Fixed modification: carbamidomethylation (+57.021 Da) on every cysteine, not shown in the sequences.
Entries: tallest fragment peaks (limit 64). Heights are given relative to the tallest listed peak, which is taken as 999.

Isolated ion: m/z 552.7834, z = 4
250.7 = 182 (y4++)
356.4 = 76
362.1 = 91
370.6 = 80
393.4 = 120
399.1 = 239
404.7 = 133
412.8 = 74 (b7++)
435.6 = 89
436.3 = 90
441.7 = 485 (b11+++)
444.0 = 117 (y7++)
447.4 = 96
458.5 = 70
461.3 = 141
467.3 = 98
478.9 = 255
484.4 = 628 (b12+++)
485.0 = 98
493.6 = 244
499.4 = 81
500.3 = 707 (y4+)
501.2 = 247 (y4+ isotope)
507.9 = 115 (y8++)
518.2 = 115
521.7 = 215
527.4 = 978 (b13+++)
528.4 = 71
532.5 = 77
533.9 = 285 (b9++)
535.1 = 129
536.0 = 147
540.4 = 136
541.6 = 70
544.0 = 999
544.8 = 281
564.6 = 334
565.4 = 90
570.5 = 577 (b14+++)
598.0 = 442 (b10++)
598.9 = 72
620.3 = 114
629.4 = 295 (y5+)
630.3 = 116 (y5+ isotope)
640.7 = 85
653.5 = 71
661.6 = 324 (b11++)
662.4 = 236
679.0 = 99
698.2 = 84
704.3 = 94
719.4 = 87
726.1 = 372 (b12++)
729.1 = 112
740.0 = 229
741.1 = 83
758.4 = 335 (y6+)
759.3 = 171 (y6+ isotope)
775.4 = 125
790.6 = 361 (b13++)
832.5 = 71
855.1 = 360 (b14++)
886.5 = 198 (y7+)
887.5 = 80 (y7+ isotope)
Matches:
* KIQHGFLNQQQQEEPVER, probability 99%
Chemical formula: C95H150N30O31; Calculated mass: 2207.1083 Da; Precursor mass error: -1.7 ppm; Cleavages seen: 7 of 17; Residues whose order the peaks leave open: K1-L7, N8-Q9, P15-R18

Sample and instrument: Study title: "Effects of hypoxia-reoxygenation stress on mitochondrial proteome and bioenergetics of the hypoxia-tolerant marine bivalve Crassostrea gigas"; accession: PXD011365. The analysed material came from Magallana gigas. Sample details: material: gill mitochondria; extract: phosphoprotein-enriched mitochondrial proteins. The proteins underwent trypsin digestion. Fragment tolerance: 0.5 m/z.